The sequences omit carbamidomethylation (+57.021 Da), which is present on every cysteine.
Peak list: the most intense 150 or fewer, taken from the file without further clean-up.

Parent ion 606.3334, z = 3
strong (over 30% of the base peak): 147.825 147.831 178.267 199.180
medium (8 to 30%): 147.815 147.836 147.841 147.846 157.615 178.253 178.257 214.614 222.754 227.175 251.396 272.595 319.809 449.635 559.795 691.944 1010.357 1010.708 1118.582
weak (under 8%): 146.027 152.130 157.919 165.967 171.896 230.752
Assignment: LIILMDPFEEALKER (weak)
Observed mass: 1815.978 Da
Ions assigned:
m/z 199.18: a2
m/z 227.18: b2
m/z 559.80: y9^2+
m/z 1118.58: y9

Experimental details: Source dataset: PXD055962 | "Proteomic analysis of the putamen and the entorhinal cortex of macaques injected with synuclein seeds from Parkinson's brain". Protein cleavage by trypsin. Which instrument and fragmentation? Orbitrap Fusion Lumos and HCD.